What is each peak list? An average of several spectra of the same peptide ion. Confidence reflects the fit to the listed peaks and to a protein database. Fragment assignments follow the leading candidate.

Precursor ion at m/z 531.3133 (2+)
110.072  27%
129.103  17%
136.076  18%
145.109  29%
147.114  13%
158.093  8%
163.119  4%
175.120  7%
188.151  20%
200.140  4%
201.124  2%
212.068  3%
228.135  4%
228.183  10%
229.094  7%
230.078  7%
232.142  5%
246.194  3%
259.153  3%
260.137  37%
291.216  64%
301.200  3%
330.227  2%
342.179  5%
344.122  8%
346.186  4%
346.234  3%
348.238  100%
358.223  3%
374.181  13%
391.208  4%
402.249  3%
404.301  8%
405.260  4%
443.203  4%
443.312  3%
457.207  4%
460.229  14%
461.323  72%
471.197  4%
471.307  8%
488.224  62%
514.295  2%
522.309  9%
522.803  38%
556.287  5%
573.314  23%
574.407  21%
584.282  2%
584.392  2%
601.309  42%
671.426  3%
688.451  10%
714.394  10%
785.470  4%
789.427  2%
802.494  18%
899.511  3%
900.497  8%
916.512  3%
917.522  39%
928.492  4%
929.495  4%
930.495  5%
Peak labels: 145.109 (intact tag) | 200.140 (internal NL-CO) | 228.135 (internal NL) | 229.094 (internal NN) | 232.142 (a1) | 260.137 (b1) | 291.216 (y1) | 330.227 (y2-H2O) | 342.179 (internal NNL) | 346.186 (a2) | 348.238 (y2) | 374.181 (b2) | 443.312 (y3-H2O) | 460.229 (a3) | 461.323 (y3) | 471.197 (b3-NH3) | 488.224 (b3) | 522.309 (parent-H2O^2) | 522.803 (parent-NH3^2) | 573.314 (a4) | 574.407 (y4) | 584.282 (b4-NH3) | 601.309 (b4) | 671.426 (y5-NH3) | 688.451 (y5) | 714.394 (b5) | 785.470 (y6-NH3) | 802.494 (y6)
Candidate peptides:
* (itraq4)-DNNLLGK(itraq4) - 99%
Modifications: an iTRAQ 4-plex tag on the N-terminus and an iTRAQ 4-plex tag on K7 | Molecular formula: C40[13C]6H80N12[15N]2O14 | Stretches of unproven order: none

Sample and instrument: The sample was sourced from Plasmodium falciparum. Fragmentation by HCD.